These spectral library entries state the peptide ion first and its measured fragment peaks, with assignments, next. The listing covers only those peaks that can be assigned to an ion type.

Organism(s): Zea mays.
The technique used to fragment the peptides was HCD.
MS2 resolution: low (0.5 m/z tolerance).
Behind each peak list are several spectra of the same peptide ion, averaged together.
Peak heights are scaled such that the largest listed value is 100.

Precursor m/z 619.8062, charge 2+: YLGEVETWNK
159.04:20 <Imm-W>
244.08:13 <y2-NH3+>
334.09:11 <b3+>
430.16:7 <y3-NH3+>
435.17:5 <a4+>
548.23:24 <y4+>
677.28:19 <y5+>
776.32:23 <y6+>
777.35:10 <y6+ 13C>
905.36:6 <y7+>
944.42:5 <y8-H2O+>
945.36:8 <y8-NH3+>
962.39:100 <y8+>
963.36:56 <y8+ 13C>
Posterior probability: 0.99

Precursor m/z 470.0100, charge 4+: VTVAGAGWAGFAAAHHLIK
129.22:61 <y1-H2O+>
147.15:24 <y1+>
159.10:100 <Imm-W>
173.14:46 <a2+>
183.18:13 <b2-H2O+>
201.23:26 <b2+>
260.23:12 <y2+>
282.26:12 <b3-H2O+>
371.28:14 <b4+>
373.30:20 <y3+>
395.30:21 <y7++>
431.00:40 <y8++>
510.40:29 <y4+>
511.40:12 <y4+ 13C>
532.95:42 <y10++>
568.40:39 <y11++>
647.46:28 <y5+>
648.63:11 <y5+ 13C>
718.50:29 <y6+>
719.56:11 <y6+ 13C>
789.56:49 <y7+>
790.55:17 <y7+ 13C>
860.59:33 <y8+>
861.48:14 <y8+ 13C>
1064.64:15 <y10+>
Posterior probability: 0.99

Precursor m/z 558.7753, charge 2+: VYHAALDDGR
136.02:27 <Imm-Y>
158.14:6 <y1-NH3+>
175.15:8 <y1+>
214.18:5 <y2-H2O+>
232.20:57 <y2+>
235.22:18 <a2+>
347.22:26 <y3+>
372.25:6 <a3+>
382.30:9 <b3-H2O+>
400.26:46 <b3+>
401.25:8 <b3+ 13C>
427.86:83 <y8++>
443.32:5 <a4+>
462.32:8 <y4+>
471.34:10 <b4+>
509.42:16 <y9++>
542.37:19 <b5+>
549.98:9 <parent-H2O++>
575.39:17 <y5+>
646.42:56 <y6+>
647.42:13 <y6+ 13C>
717.45:100 <y7+>
718.45:24 <y7+ 13C>
854.49:29 <y8+>
855.49:7 <y8+ 13C>
Posterior probability: 0.99

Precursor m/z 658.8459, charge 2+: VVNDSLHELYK
130.10:13 <y1-NH3+>
136.05:13 <Imm-Y>
147.12:26 <y1+>
171.13:100 <a2+>
199.15:38 <b2+>
310.25:13 <y2+>
423.28:10 <y3+>
428.34:7 <b4+>
552.40:21 <y4+>
559.80:31 <y9++>
609.35:22 <y10++>
689.46:30 <y5+>
690.47:8 <y5+ 13C>
802.64:14 <y6+>
889.57:34 <y7+>
890.65:8 <y7+ 13C>
894.50:8 <b8+>
1004.58:21 <y8+>
1005.59:9 <y8+ 13C>
1007.65:9 <b9+>
1118.59:76 <y9+>
1119.60:32 <y9+ 13C>
Posterior probability: 0.99